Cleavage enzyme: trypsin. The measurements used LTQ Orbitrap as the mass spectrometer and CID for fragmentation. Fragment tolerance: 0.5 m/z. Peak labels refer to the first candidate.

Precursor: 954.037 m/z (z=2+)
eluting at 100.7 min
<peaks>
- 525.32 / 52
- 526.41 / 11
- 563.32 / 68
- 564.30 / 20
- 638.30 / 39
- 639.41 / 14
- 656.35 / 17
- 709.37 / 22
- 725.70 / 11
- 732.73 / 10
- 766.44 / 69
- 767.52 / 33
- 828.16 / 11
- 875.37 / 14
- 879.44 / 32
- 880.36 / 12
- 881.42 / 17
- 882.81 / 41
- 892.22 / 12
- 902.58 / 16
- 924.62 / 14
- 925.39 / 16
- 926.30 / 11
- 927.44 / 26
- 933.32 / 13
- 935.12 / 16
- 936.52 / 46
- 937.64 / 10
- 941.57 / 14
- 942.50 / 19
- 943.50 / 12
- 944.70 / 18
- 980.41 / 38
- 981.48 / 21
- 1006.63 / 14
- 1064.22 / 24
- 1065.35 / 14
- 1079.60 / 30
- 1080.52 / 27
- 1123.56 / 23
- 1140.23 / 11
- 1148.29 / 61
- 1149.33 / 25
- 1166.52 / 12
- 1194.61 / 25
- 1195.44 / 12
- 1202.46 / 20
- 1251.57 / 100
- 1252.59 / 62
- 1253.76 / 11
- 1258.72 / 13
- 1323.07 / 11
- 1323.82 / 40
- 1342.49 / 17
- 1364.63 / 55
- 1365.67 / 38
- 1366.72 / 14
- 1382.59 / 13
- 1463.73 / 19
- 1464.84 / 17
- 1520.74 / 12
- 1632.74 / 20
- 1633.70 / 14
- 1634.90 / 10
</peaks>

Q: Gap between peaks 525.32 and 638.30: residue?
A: Difference 112.98, in line with leucine or isoleucine (L/I) (residue mass 113.08).

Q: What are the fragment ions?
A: 525.32 y4 | 638.30 y5 | 709.37 y6 | 766.44 y7 | 879.44 y8 | 980.41 y9 | 1079.60 y10 | 1194.61 y11 | 1251.57 y12 | 1364.63 y13 | 1463.73 y14 | 656.35 b7 | 927.44 b10 | 1382.59 b15 | 1632.74 b17 | 1123.56 b12-H2O | 526.41 y4 isotope | 639.41 y5 isotope | 767.52 y7 isotope | 880.36 y8 isotope | 981.48 y9 isotope | 1195.44 y11 isotope | 1252.59 y12 isotope | 1365.67 y13 isotope | 1464.84 y14 isotope | 1633.70 b17 isotope

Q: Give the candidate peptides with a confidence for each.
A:
1. ASGEVVLGDVTLGAIHIQK: 99%

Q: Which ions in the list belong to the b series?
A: b7, b10, b15 and b17.

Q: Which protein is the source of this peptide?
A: Leghemoglobin Lb120-8 (Q9SAZ1, Pisum sativum), residues 78 to 96.